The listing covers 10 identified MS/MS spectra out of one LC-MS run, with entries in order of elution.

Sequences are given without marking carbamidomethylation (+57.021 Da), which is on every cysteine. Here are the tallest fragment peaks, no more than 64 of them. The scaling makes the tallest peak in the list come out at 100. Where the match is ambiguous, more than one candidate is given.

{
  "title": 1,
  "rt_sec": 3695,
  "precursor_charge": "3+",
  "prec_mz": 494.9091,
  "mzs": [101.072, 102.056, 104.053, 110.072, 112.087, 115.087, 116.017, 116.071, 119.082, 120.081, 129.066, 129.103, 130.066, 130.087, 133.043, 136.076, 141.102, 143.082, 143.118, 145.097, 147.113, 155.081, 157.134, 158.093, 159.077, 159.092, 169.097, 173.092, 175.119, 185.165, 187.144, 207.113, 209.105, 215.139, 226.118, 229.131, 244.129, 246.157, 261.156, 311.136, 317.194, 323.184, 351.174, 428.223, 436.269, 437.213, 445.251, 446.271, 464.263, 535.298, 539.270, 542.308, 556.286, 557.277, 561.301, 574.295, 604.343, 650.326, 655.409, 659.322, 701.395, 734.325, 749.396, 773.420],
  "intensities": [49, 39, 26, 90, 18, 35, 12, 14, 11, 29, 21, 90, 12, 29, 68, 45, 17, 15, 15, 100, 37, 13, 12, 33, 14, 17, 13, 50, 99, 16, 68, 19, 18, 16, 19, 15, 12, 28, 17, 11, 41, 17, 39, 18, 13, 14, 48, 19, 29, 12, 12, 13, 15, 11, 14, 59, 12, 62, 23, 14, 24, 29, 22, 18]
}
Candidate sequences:
#1 AAAHIADVCEQAAR 0.99
Molecular formula: C60H99N21O21S
Peak assignments: imm(Q) (101.07); imm(E) (102.06); imm(H) (110.07); imm(R-NH3) (112.09); a2 (115.09); imm(C(cam)) (133.04); b2 (143.08); y1-NH3 (158.09); y1 (175.12); y2-NH3 (229.13); y2 (246.16); y3 (317.19); a4 (323.18); b4 (351.17); y4-NH3 (428.22); a5 (436.27); int(HIAD) (437.21); y4 (445.25); b5 (464.26); b6 (535.30); y5-H2O (556.29); y5 (574.30); b7 (650.33); y6 (734.33); b8 (749.40)

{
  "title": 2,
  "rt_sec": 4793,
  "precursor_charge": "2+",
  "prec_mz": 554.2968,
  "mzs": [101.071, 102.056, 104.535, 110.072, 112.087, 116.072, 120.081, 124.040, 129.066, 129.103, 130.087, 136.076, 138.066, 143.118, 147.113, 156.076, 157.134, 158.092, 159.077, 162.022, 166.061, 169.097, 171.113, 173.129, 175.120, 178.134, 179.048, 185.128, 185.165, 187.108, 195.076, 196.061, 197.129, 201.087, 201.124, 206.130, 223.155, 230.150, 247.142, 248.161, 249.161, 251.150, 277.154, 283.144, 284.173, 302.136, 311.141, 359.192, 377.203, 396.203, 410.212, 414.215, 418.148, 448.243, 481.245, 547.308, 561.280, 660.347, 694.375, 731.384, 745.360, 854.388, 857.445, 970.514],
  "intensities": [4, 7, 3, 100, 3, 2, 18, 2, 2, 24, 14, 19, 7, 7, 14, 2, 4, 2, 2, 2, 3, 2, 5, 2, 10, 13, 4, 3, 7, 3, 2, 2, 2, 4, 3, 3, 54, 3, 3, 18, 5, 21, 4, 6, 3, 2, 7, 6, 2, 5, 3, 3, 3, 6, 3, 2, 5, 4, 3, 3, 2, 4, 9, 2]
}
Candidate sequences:
#1 HIYFVAETK 0.99
Molecular formula: C53H78N12O14
Peak assignments: imm(E) (102.06); imm(H) (110.07); imm(F) (120.08); y1-H2O (129.10); y1-NH3 (130.09); imm(Y) (136.08); int(VA-CO) (143.12); y1 (147.11); int(VA) (171.11); int(AE) (201.09); a2 (223.16); y2-H2O (230.15); int(FV) (247.14); y2 (248.16); int(IY-CO) (249.16); b2 (251.15); int(IY) (277.15); int(YF-CO) (283.14); int(AET) (302.14); int(YF) (311.14); y3-H2O (359.19); y3 (377.20); b3-H2O (396.20); b3 (414.22); y4 (448.24); b8²⁺ (481.25); y5 (547.31); b4 (561.28); b5 (660.35); y6 (694.38); b6 (731.38); y7 (857.45); y8 (970.51)

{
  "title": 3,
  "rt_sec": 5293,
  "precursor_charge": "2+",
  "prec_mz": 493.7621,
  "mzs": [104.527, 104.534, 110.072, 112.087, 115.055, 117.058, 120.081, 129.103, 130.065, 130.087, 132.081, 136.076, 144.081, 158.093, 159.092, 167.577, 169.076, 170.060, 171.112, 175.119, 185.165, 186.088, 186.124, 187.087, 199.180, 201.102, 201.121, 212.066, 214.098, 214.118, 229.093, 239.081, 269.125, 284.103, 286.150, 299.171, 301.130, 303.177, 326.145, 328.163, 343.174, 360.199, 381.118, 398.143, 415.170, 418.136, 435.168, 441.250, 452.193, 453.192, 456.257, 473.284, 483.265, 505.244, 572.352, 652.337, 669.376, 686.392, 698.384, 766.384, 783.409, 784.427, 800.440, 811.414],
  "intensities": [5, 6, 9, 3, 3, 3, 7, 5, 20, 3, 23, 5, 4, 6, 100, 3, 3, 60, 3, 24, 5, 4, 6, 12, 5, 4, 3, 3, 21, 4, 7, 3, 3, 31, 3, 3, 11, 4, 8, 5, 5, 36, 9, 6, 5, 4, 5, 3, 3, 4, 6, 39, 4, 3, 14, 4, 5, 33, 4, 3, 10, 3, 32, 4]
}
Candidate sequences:
#1 WNNVLGQR 0.99
Molecular formula: C43H67N15O12
Peak assignments: imm(R-NH3) (112.09); y1-NH3 (158.09); imm(W) (159.09); int(LG) (171.11); y1 (175.12); int(GQ) (186.09); int(NV-CO) (186.12); int(NV) (214.12); int(NN) (229.09); b2-NH3 (284.10); y2-NH3 (286.15); int(LGQ) (299.17); b2 (301.13); y2 (303.18); int(NNV) (328.16); y3-NH3 (343.17); y3 (360.20); b3-NH3 (398.14); b3 (415.17); y4-NH3 (456.26); y4 (473.28); y5 (572.35); y6 (686.39); y7-NH3 (783.41); y7 (800.44)

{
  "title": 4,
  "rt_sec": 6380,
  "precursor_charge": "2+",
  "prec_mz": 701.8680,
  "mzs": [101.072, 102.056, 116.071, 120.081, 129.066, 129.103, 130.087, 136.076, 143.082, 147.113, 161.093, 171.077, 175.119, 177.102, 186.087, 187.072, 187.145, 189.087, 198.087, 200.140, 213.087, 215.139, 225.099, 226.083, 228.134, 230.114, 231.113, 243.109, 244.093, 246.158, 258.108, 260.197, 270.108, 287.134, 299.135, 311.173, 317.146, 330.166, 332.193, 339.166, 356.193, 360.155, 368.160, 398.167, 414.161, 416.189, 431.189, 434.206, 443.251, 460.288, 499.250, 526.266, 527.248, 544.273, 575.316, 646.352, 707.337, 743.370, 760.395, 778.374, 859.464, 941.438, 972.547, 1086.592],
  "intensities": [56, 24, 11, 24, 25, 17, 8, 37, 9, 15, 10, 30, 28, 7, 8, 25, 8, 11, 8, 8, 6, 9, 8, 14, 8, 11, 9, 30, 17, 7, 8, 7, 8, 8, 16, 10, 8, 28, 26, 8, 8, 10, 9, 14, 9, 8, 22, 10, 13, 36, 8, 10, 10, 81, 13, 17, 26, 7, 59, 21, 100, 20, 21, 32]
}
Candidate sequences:
#1 STQNIVNADTLAR 0.99
Molecular formula: C57H99N19O22
Peak assignments: imm(Q) (101.07); a2 (161.09); b2-H2O (171.08); y1 (175.12); int(NA) (186.09); int(AD) (187.07); int(TL-CO) (187.15); b2 (189.09); int(NI-CO) (200.14); int(TL) (215.14); int(NI) (228.13); int(TQ) (230.11); int(QN) (243.11); y2 (246.16); b3-H2O (299.14); b3 (317.15); int(DTL) (330.17); int(QNI) (356.19); b4-NH3 (414.16); b4 (431.19); y4 (460.29); b5-H2O (526.27); b5-NH3 (527.25); b5 (544.27); y5 (575.32); y6 (646.35); y7-NH3 (743.37); y7 (760.40); y8 (859.46); y9 (972.55); y10 (1086.59)
Probable second peptide in the scan: AGEGFYAYPDGQK [z=2] - b2 (129.07); y1 (147.11); b3 (258.11); y3 (332.19); y6 (707.34); y7 (778.37); y8 (941.44)

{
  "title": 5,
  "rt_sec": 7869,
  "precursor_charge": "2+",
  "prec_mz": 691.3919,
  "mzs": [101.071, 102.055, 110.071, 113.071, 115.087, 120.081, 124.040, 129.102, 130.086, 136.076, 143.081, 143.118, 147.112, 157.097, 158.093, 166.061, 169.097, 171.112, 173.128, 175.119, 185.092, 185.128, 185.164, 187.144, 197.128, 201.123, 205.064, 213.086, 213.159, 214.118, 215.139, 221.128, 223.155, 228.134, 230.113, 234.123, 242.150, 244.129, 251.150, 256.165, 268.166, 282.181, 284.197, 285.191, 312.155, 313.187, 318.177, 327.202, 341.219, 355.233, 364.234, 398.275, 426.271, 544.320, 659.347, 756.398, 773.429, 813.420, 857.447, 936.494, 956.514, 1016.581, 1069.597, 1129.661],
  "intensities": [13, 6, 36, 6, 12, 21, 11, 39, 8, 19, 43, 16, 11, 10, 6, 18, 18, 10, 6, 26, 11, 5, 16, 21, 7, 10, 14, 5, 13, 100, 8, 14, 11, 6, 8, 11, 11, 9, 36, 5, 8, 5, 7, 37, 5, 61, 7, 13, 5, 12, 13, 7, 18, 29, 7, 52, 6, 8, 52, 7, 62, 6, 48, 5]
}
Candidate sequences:
#1 AAAVIVTPDVAQAR 0.99
Molecular formula: C60H104N18O19
Peak assignments: imm(Q) (101.07); a2 (115.09); b2 (143.08); int(AV-CO) (143.12); y1-NH3 (158.09); int(AV) (171.11); int(VT-CO) (173.13); y1 (175.12); int(PD-CO) (185.09); int(VI-CO) (185.16); int(VT) (201.12); int(PD) (213.09); int(VI) (213.16); b3 (214.12); int(AAV) (242.15); int(AVI) (284.20); a4 (285.19); int(PDV) (312.16); b4 (313.19); int(AAVI) (355.23); a5 (398.28); b5 (426.27); y5 (544.32); y6 (659.35); y7 (756.40); y8 (857.45); y9 (956.51); y10 (1069.60)

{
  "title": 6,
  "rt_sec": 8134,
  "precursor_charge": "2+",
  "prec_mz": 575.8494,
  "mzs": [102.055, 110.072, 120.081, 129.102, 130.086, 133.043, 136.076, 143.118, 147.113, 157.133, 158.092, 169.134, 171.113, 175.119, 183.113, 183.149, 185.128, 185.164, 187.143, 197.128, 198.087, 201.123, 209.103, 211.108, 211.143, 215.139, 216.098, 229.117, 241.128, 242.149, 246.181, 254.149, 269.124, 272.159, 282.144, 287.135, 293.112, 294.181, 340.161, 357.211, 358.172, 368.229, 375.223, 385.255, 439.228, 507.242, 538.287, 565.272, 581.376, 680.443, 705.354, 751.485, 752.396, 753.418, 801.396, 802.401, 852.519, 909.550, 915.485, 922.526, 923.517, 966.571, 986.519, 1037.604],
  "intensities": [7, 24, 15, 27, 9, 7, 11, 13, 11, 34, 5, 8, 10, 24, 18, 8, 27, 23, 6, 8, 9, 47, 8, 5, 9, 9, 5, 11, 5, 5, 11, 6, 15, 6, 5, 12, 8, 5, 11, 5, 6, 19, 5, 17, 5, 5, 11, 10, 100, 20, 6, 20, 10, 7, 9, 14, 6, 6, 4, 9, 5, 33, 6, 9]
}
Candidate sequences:
#1 LAGGTAVPVPLR 0.99
Molecular formula: C52H91N15O14
Peak assignments: a2 (157.13); y1-NH3 (158.09); y1 (175.12); b2 (185.13); int(GGT-H2O) (198.09); int(GGT) (216.10); b3 (242.15); int(TAV-H2O) (254.15); int(TAV) (272.16); int(AGGT) (287.14); int(PVP) (294.18); y3-NH3 (368.23); y3 (385.26); y5 (581.38); y6 (680.44); y7 (751.49); y9 (909.55); y10 (966.57); y11 (1037.60)

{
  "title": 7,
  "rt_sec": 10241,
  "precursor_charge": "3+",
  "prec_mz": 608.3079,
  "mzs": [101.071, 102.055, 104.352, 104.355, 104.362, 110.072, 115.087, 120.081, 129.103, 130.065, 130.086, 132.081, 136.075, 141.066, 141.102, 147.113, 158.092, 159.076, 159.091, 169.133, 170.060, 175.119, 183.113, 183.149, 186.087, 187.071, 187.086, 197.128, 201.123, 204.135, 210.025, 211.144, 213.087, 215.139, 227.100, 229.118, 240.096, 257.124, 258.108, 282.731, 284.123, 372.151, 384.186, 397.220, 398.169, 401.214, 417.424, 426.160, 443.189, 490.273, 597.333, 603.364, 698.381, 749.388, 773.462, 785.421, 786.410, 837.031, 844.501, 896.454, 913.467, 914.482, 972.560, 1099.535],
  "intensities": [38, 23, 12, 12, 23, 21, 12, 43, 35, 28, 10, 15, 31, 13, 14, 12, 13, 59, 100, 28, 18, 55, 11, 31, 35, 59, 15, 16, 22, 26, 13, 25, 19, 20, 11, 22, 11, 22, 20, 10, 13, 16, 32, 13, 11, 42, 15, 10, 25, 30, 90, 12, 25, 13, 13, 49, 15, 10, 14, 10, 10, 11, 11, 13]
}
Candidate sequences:
#1 DAANAAPIWQSTPVPER 0.99
Molecular formula: C80H123N23O26
Peak assignments: imm(Q) (101.07); imm(E) (102.06); y1-NH3 (158.09); a2 (159.08); imm(W) (159.09); int(PV-CO) (169.13); y1 (175.12); int(PI-CO) (183.15); int(AN) (186.09); b2 (187.07); int(PV) (197.13); int(PI) (211.14); int(PE) (227.10); b3-H2O (240.10); int(AAN) (257.12); b3 (258.11); b4 (372.15); y3-NH3 (384.19); int(PIW) (397.22); y3 (401.21); b5-NH3 (426.16); b5 (443.19); y5 (597.33); y6 (698.38); y7 (785.42); y8-NH3 (896.45); y8 (913.47)

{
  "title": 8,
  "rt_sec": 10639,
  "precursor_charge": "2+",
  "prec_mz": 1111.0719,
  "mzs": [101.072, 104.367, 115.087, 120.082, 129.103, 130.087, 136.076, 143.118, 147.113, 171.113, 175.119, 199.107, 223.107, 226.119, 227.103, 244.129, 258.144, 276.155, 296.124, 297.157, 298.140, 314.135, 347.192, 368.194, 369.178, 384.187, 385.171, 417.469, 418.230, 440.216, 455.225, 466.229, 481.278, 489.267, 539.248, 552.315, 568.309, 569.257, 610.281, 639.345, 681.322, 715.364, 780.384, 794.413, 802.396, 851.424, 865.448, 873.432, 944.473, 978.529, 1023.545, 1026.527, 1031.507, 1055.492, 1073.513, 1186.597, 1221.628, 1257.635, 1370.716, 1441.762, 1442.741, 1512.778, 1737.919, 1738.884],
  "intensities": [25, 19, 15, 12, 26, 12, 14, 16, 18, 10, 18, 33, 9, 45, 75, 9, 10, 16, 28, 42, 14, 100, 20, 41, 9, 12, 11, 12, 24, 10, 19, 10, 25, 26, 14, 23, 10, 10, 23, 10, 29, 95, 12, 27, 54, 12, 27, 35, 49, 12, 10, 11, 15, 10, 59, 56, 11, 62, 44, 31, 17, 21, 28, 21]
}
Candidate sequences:
#1 VAPESPQAALALEAASPEAAAEK 0.99
Molecular formula: C96H157N25O35
Peak assignments: imm(Q) (101.07); y1-H2O (129.10); y1-NH3 (130.09); a2 (143.12); y1 (147.11); b2 (171.11); int(PE-CO) (199.11); int(PQ) (226.12); int(PE) (227.10); y2-H2O (258.14); y2 (276.16); int(PES-H2O) (296.12); int(PQA) (297.16); int(APE) (298.14); int(PES) (314.14); y3 (347.19); int(PQAA) (368.19); int(PEAA) (369.18); int(SPQA) (384.19); int(APES) (385.17); y4 (418.23); int(PEAAA) (440.22); b5-H2O (466.23); int(PQAAL) (481.28); y5 (489.27); int(PESPQ) (539.25); int(PQAALA) (552.32); int(PEAAAE) (569.26); int(PESPQA) (610.28); y7 (715.36); b8 (780.38); y8 (802.40); b9 (851.42); y9 (873.43); y10 (944.47); y11-H2O (1055.49); y11 (1073.51); y12 (1186.60); y13 (1257.64); y14 (1370.72); y15 (1441.76); y18 (1737.92)

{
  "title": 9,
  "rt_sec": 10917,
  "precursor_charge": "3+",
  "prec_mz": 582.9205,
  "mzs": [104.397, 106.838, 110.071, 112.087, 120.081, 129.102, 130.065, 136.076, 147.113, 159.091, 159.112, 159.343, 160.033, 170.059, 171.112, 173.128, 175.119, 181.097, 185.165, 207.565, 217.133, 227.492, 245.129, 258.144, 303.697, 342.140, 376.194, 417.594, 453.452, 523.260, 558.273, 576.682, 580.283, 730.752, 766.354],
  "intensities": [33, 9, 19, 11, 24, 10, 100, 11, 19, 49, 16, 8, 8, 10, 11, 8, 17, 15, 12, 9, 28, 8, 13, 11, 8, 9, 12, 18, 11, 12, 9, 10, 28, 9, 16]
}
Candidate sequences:
#1 VSSWYDNEWGFSNR 0.90
Molecular formula: C79H103N21O25
Peak assignments: imm(R-NH3) (112.09); imm(F) (120.08); imm(Y) (136.08); imm(W) (159.09); a2 (159.11); y1 (175.12); y3 (376.19); y4 (523.26); y5 (580.28); y6 (766.35)

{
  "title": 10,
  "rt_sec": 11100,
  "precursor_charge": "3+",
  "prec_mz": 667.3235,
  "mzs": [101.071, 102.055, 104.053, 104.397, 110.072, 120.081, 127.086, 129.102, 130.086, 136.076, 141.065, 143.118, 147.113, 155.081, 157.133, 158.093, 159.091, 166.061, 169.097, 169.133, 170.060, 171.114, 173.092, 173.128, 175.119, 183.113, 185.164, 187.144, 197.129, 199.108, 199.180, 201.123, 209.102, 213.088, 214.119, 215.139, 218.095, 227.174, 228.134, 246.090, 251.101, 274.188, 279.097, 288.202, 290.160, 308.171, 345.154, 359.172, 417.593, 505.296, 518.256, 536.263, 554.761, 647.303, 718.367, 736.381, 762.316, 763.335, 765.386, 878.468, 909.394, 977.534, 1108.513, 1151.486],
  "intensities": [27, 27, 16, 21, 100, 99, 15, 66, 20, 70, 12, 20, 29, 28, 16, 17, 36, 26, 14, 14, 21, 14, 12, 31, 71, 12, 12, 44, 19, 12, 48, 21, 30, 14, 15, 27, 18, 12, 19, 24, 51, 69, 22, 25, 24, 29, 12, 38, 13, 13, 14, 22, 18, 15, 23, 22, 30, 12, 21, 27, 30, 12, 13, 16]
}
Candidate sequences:
#1 HAVPMLSLGNAFDEEDVR 0.99
Molecular formula: C86H134N24O29S
Peak assignments: imm(E) (102.06); imm(M) (104.05); imm(H) (110.07); imm(F) (120.08); y1-NH3 (158.09); y1 (175.12); b2 (209.10); y2 (274.19); b3-H2O (290.16); b3 (308.17); y4 (518.26); b5 (536.26); y5 (647.30); b7-H2O (718.37); b7 (736.38); y7 (909.39); y10 (1151.49)

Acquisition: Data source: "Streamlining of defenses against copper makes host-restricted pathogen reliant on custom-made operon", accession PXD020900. Organism of origin: Bordetella bronchiseptica. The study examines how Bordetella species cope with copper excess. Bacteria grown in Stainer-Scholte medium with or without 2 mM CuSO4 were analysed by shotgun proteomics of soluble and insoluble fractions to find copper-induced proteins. Experimental condition: material: cells; medium: Stainer-Scholte medium. The digest was prepared with trypsin. Measurements were performed with Q Exactive as the instrument.